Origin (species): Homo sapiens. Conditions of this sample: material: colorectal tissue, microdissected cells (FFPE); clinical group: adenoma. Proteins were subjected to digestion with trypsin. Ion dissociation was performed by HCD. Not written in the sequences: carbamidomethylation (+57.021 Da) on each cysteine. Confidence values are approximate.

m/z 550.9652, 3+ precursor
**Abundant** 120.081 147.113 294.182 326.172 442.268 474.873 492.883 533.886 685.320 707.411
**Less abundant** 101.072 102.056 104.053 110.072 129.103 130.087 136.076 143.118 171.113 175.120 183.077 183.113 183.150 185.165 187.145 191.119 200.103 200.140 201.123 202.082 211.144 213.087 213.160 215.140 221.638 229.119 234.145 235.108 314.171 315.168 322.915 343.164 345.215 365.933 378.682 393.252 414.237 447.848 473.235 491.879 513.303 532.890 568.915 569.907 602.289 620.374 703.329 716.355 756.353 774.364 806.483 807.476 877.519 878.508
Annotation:
mz,ion
147.113,y1 +K
294.182,y2 +F
393.252,y3 +V
620.374,y5 +NI
707.411,y6 +S
806.483,y7 +V
877.519,y8 +A
211.144,b2 +PL
326.172,b3 +D
473.235,b4 +F
602.289,b5 +E
703.329,b6 +T
774.364,b7 +A
129.103,y1-H2O
130.087,y1-NH3
685.320,b6-H2O
756.353,b7-H2O
183.150,a2
315.168,internal SNI
414.237,internal VSNI
102.056,E immonium
120.081,F immonium
Putative IDs: {"PLDFETAAVSNIVFK": 0.99}
Chemical formula: C77H119N17O23 | Mass error: +4.4 ppm | Share of listed intensity explained: 40% | Cleavages seen: 12 of 14 | Protein: Cadherin-17 (CDH17, Q12864) | Protein positions: 518-532 | Observed mass: 1649.874 Da | Residues the ladder does not order: P1-L2, N11-I12